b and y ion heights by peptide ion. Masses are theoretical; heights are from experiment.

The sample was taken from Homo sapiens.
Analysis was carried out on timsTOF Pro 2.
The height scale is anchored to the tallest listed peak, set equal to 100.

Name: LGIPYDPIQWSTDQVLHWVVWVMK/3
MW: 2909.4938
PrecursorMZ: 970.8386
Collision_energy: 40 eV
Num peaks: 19
284.197 80 b3
377.222 38 y3
381.250 32 b4
542.792 100 y8^2
544.313 75 b5
563.301 18 y4
599.334 88 y9^2
659.340 78 b6
756.393 69 b7
761.438 43 y6
864.451 35 y14^2
997.535 15 b9
1084.576 17 y8
1126.588 48 y18^2
1174.607 15 b20^2
1184.101 43 y19^2
1265.633 55 y20^2
1317.181 35 b22^2
1371.694 69 b12

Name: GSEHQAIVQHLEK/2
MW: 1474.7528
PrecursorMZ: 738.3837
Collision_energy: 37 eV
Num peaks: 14
389.239 39 y3
411.162 64 b4
526.298 54 y4
539.221 97 b5
610.258 64 b6
654.357 61 y5
723.342 100 b7
753.425 46 y6
822.410 74 b8
866.509 82 y7
937.547 33 y8
950.469 98 b9
1087.528 36 b10
1200.612 43 b11

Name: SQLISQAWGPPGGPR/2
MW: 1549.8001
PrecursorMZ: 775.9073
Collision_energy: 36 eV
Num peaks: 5
329.182 100 b3
529.298 43 b5
637.342 25 y7
1022.517 16 y10
1109.549 11 y11

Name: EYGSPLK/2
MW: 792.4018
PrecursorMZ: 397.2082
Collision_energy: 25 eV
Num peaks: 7
260.197 30 y2
293.113 45 b2
357.250 77 y3
437.167 45 b4
444.282 40 y4
501.303 100 y5
534.219 34 b5

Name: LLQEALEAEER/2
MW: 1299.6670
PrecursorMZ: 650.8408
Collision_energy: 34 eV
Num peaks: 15
227.175 38 b2
304.162 63 y2
355.234 61 b3
433.204 37 y3
484.277 63 b4
504.241 100 y4
555.314 41 b5
633.284 70 y5
668.398 51 b6
746.368 74 y6
797.440 10 b7
817.405 70 y7
946.448 84 y8
1074.506 21 y9
1187.590 19 y10

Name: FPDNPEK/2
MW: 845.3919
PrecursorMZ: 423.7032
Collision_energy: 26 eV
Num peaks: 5
373.208 100 y3
474.198 65 b4
487.251 59 y4
602.278 44 y5
699.331 98 y6

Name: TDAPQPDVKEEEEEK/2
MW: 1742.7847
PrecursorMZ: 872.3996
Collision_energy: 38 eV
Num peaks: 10
217.082 62 b2
276.155 100 y2
288.119 51 b3
513.230 59 b5
534.241 38 y4
610.283 45 b6
663.283 65 y5
725.310 38 b7
1019.489 30 y8
1231.569 41 y10

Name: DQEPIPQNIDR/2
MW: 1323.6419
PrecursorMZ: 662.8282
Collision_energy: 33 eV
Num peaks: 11
244.093 32 b2
290.146 57 y2
373.135 63 b3
470.188 32 b4
583.272 13 b5
645.331 16 y5
742.384 100 y6
855.468 42 y7
952.521 16 y8
1035.510 38 b9
1081.564 72 y9

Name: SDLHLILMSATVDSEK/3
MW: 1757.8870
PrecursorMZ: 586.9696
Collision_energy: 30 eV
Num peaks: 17
276.155 24 y2
363.187 22 y3
396.734 46 b7^2
453.209 82 b4
462.255 31 b8^2
478.214 46 y4
505.771 38 b9^2
540.766 49 y10^2
566.293 73 b5
577.283 71 y5
678.330 100 y6
679.377 100 b6
749.368 44 y7
792.461 49 b7
836.400 42 y8
923.502 39 b8
967.440 12 y9

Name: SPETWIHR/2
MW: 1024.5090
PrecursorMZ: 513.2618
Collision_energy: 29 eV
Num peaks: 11
312.178 25 y2
314.135 25 b3
415.182 24 b4
425.262 81 y3
601.262 22 b5
611.341 88 y4
712.389 72 y5
714.346 37 b6
841.432 100 y6
851.405 24 b7
938.484 31 y7

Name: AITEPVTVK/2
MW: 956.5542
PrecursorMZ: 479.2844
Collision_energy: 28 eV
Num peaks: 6
246.181 13 y2
347.229 58 y3
446.297 51 y4
543.350 100 y5
672.393 79 y6
773.440 84 y7

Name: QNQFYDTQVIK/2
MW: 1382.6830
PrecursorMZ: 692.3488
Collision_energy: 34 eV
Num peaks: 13
243.109 100 b2
260.197 28 y2
359.265 60 y3
371.167 25 b3
487.324 42 y4
518.236 39 b4
588.372 35 y5
681.299 35 b5
703.398 50 y6
866.462 36 y7
1013.530 54 y8
1141.589 18 y9
1255.632 9 y10

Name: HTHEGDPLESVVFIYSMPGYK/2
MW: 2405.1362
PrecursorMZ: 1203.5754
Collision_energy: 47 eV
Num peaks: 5
464.250 77 y4
677.264 100 b6
682.323 41 y6
1204.607 61 y10
1303.676 64 y11

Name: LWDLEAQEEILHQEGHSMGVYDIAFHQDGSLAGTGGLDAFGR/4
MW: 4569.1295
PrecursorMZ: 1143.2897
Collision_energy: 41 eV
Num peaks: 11
300.171 100 b2
415.198 75 b3
565.273 18 y5
657.324 39 b5
728.361 57 b6
856.420 56 b7
893.448 39 y9
903.432 72 y18^2
950.469 34 y10
1021.506 18 y11
1152.042 34 b20^2